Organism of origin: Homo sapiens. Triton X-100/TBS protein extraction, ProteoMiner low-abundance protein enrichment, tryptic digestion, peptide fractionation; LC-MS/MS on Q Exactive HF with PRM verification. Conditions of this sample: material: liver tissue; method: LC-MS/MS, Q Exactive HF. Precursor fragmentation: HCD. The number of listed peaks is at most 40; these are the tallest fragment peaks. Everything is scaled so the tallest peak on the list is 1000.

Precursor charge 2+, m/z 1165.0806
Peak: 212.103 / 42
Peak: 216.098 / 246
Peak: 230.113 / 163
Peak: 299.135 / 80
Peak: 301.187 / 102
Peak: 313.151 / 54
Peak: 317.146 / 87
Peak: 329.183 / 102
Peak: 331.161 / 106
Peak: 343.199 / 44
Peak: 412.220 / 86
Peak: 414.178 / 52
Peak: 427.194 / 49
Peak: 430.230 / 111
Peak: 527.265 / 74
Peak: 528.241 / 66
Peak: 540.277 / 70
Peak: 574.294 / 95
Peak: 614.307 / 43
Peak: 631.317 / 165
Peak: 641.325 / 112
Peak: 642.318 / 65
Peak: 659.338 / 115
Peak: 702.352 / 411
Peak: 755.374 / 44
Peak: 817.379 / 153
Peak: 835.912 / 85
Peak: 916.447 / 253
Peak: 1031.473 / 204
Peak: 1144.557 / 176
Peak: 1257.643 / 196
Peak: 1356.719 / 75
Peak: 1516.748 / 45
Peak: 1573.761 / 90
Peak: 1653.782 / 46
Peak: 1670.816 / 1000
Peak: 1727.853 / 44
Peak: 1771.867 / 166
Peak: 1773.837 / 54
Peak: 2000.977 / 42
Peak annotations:
- internal TQ-H2O, 212.103
- b3, 216.098
- internal TQ, 230.113
- a4, 301.187
- internal AGPS, 313.151
- b4, 329.183
- internal TQT, 331.161
- internal ITQ, 343.199
- b5-H2O, 412.220
- internal PGC[Carbamidomethyl]V, 414.178
- b5, 430.230
- internal PGC[Carbamidomethyl]VL, 527.265
- b6-H2O, 540.277
- y5, 574.294
- y6, 631.317
- b7-H2O, 641.325
- b7, 659.338
- y7, 702.352
- y8, 817.379
- y16++, 835.912
- y9, 916.447
- y10, 1031.473
- y11, 1144.557
- y12, 1257.643
- y13, 1356.719
- y14, 1516.748
- y15, 1573.761
- y16-NH3, 1653.782
- y16, 1670.816
- y17, 1771.867
- y19, 2000.977
Rank 1: SGAITQTPGC[Carbamidomethyl]VLLDVDAGPSTNR
Certainty: secure
PTMs: carbamidomethylation on C10
Chemical formula: C96H161N29O36S
Share of listed intensity explained: 90%
Neutral mass: 2328.147 Da
Residues the ladder does not order: S1-A3, P19-R23